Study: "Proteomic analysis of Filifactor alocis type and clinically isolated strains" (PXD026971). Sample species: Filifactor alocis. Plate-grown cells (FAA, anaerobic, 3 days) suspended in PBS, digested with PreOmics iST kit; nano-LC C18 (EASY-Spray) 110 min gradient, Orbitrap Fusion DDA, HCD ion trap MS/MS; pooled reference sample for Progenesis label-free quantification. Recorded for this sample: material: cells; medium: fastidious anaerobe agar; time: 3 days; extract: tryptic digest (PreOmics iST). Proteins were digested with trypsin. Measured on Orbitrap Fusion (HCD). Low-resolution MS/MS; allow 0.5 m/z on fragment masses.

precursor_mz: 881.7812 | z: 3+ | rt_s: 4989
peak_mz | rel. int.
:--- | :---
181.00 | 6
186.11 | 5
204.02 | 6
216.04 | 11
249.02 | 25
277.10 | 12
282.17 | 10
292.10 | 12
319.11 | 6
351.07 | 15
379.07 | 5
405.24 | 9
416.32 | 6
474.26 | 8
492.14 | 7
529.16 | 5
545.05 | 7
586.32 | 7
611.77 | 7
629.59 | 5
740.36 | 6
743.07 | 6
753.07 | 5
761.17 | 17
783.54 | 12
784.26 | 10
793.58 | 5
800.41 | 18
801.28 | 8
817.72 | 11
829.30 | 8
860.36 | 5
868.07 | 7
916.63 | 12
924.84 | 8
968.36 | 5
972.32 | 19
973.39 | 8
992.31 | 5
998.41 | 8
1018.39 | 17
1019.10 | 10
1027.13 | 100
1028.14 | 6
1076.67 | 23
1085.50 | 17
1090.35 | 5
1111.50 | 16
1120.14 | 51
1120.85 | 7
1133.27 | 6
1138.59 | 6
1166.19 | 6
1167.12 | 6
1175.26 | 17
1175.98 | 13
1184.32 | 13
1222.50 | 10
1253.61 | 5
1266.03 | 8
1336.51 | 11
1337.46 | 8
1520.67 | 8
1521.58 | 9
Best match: IYQSVGFNTIAINHLGDYGTQFGK
Match confidence: confident, 99%
Modified residues: none
Formula: C121H179N31O36
Theoretical neutral mass: 2642.3129 Da
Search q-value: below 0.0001
Protein match: Arginine--tRNA ligase (argS, D6GS34)
Precursor neutral mass: 2642.322 Da
Order taken from the database: I1-Y2, A11-I12, G16-D17, G19-Q21, G23-K24
Identified fragments:
| m/z | ion |
|---|---|
| 186.11 | y2-H2O |
| 204.02 | y2 |
| 249.02 | a2 |
| 277.10 | b2 |
| 319.11 | y6++ |
| 351.07 | y3 |
| 405.24 | b3 |
| 474.26 | b4-H2O |
| 492.14 | b4 |
| 611.77 | y11++ |
| 761.17 | y14++ |
| 800.41 | y7 |
| 801.28 | y7 iso1 |
| 817.72 | y15++ |
| 868.07 | y16++ |
| 924.84 | y17++ |
| 972.32 | y9 |
| 973.39 | y9 iso1 |
| 992.31 | b9-H2O |
| 998.41 | y18++ |
| 1018.39 | y19-NH3++ or y19-H2O++ |
| 1027.13 | y19++ |
| 1076.67 | y20++ |
| 1085.50 | y10 |
| 1111.50 | y21-NH3++ or y21-H2O++ |
| 1120.14 | y21++ |
| 1175.26 | y22-H2O++ |
| 1184.32 | y22++ |
| 1222.50 | y11 |
| 1336.51 | y12 |
| 1337.46 | y12 iso1 |
| 1520.67 | y14 |
| 1521.58 | y14 iso1 |